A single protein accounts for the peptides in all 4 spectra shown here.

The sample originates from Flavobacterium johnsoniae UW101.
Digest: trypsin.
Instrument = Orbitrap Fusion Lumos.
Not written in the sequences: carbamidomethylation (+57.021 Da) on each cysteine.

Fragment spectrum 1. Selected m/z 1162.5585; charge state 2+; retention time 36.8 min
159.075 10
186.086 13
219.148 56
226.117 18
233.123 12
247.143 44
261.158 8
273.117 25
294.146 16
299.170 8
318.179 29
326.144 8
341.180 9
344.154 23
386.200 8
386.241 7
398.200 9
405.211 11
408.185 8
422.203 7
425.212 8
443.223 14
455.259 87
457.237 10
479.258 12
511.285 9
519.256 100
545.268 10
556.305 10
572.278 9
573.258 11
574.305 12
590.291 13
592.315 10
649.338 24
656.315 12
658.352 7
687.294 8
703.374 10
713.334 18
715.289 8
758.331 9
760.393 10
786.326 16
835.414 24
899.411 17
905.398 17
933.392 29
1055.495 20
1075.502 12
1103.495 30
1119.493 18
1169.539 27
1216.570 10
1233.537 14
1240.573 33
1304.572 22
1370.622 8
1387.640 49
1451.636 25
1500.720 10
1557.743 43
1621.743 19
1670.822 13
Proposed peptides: {"FVASGQLGIFANGYWGHPQM(ox)K": 0.99}
Matched peaks: 294.146 is y2; 422.203 is y3; 519.256 is y4; 656.315 is y5; 713.334 is y6; 899.411 is y7; 1119.493 is y9; 1233.537 is y10; 1304.572 is y11; 1451.636 is y12; 1621.743 is y14; 247.143 is b2; 318.179 is b3; 405.211 is b4; 590.291 is b6; 703.374 is b7; 760.393 is b8; 455.259 is y4-CH4SO; 592.315 is y5-CH4SO; 649.338 is y6-CH4SO; 835.414 is y7-CH4SO; 1055.495 is y9-CH4SO; 1169.539 is y10-CH4SO; 1240.573 is y11-CH4SO; 1387.640 is y12-CH4SO; 1500.720 is y13-CH4SO; 1557.743 is y14-CH4SO; 1670.822 is y15-CH4SO; 572.278 is b6-H2O; 573.258 is b6-NH3; 219.148 is a2; 273.117 is internal SGQ; 299.170 is internal GQL; 344.154 is internal ASGQ; 386.200 is internal SGQL

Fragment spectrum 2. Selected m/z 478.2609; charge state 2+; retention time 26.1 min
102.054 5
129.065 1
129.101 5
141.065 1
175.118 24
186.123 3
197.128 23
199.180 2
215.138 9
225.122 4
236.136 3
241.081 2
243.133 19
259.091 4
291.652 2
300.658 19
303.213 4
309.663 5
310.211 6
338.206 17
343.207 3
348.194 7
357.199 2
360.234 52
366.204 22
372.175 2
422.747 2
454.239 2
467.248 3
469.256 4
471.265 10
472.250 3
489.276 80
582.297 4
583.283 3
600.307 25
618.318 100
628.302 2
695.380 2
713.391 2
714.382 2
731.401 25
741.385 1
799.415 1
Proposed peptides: {"(pyro)-QLLEEGKR": 0.99}
Matched peaks: 175.118 is y1; 303.213 is y2; 360.234 is y3; 489.276 is y4; 618.318 is y5; 309.663 is y5^2; 731.401 is y6; 366.204 is y6^2; 422.747 is y7^2; 225.122 is b2; 338.206 is b3; 467.248 is b4; 343.207 is y3-NH3; 471.265 is y4-H2O; 472.250 is y4-NH3; 236.136 is y4-H2O^2; 600.307 is y5-H2O; 300.658 is y5-H2O^2; 713.391 is y6-H2O; 714.382 is y6-NH3; 357.199 is y6-H2O^2; 197.128 is a2; 310.211 is a3; 469.256 is p-H2O^2; 186.123 is internal GK; 215.138 is internal LE-CO; 241.081 is internal EE-H2O; 243.133 is internal LE; 259.091 is internal EE; 372.175 is internal LEE; 102.054 is imm. E

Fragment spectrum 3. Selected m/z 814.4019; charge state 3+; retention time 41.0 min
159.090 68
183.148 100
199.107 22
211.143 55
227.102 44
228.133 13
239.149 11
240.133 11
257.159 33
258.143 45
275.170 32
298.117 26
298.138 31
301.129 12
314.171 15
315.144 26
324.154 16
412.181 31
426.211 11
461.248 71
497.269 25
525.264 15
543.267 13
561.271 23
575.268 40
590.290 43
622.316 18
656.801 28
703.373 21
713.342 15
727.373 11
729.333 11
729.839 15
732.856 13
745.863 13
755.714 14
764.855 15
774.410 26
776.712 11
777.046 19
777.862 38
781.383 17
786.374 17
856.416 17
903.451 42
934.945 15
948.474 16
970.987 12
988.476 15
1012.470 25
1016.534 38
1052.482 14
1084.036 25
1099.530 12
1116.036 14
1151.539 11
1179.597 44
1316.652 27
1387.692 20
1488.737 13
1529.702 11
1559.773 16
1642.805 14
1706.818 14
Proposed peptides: {"LPPEANLM(ox)ATAHYLEALEWQK": 0.99}
Matched peaks: 275.170 is y2; 461.248 is y3; 590.290 is y4; 703.373 is y5; 774.410 is y6; 903.451 is y7; 1016.534 is y8; 1179.597 is y9; 1316.652 is y10; 1387.692 is y11; 1488.737 is y12; 1559.773 is y13; 1706.818 is y14; 1116.036 is y19^2; 776.712 is y20^3; 211.143 is b2; 622.316 is b6; 713.342 is b13^2; 257.159 is y2-H2O; 258.143 is y2-NH3; 1642.805 is y14-CH4SO; 1084.036 is y19-CH4SO^2; 183.148 is a2; 199.107 is internal PE-CO; 227.102 is internal PE; 228.133 is internal NL; 298.138 is internal PEA; 301.129 is internal HY; 314.171 is internal LEA; 315.144 is internal WQ; 324.154 is internal PPE; 412.181 is internal PEAN; 525.264 is internal PEANL; 159.090 is imm. W; 777.046 is y20^3 13C

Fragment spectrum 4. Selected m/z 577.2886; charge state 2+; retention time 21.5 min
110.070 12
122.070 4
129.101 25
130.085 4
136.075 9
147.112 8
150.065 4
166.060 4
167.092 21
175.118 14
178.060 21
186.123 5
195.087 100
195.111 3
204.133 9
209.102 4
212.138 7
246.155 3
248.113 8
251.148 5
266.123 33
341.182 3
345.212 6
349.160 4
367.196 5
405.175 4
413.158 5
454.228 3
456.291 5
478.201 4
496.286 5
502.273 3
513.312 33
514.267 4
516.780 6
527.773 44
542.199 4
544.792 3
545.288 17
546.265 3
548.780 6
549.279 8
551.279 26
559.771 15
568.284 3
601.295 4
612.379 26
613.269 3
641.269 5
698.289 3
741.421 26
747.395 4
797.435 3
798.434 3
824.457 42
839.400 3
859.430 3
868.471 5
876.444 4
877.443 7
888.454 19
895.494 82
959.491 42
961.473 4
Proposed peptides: {"GHAM(ox)EVGPLAR": 0.99}
Matched peaks: 175.118 is y1; 246.155 is y2; 456.291 is y4; 513.312 is y5; 612.379 is y6; 741.421 is y7; 888.454 is y8; 959.491 is y9; 548.780 is y10^2; 195.087 is b2; 266.123 is b3; 413.158 is b4; 542.199 is b5; 641.269 is b6; 698.289 is b7; 496.286 is y5-NH3; 824.457 is y8-CH4SO; 895.494 is y9-CH4SO; 516.780 is y10-CH4SO^2; 248.113 is b3-H2O; 349.160 is b4-CH4SO; 478.201 is b5-CH4SO; 167.092 is a2; 613.269 is a6; 545.288 is p-CH4SO^2; 568.284 is p-H2O^2; 209.102 is internal HA; 110.070 is imm. H; 549.279 is y10^2 13C

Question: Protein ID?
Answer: Nickel-dependent hydrogenase, large subunit (Fjoh_3907, A5FD05).

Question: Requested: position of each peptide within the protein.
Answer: FVASGQLGIFANGYWGHPQMK (158-178), LPPEANLMATAHYLEALEWQK (179-199), QLLEEGKR (244-251), GHAMEVGPLAR (381-391).

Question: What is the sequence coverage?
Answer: Of 578 residues, they cover 61 (11%).